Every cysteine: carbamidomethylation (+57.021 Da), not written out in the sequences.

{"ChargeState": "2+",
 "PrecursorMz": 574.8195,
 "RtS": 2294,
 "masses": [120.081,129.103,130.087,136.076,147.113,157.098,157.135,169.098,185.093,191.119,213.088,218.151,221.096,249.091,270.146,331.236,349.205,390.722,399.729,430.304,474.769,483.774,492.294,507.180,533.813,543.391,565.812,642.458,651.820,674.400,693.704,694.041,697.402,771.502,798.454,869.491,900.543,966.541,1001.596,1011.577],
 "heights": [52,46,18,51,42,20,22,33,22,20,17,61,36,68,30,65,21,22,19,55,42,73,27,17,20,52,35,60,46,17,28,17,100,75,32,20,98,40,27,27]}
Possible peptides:
#1 M(ox)TEEVIVIAK: 0.99
Modifications: oxidation on M1 | Elemental formula: C50H89N11O17S | Precursor error: +7.5 ppm | Explained intensity: 51% | Backbone bonds with an ion: 9 of 9 | From protein: Cytoplasmic protein NCK2 (NCK2, O43639) | Position in protein: 1-10
Fragment annotation:
mz,ion
129.103,y1-H2O
130.087,y1-NH3
147.113,y1
185.093,b2-CH4SO
218.151,y2
221.096,a2
249.091,b2
331.236,y3
430.304,y4
492.294,y9-H2O²⁺
507.180,b4
543.391,y5
565.812,precursor-H2O²⁺
642.458,y6
771.502,y7
900.543,y8
1001.596,y9

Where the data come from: Sample origin: Homo sapiens. The digest was prepared with trypsin. Fragmentation | HCD.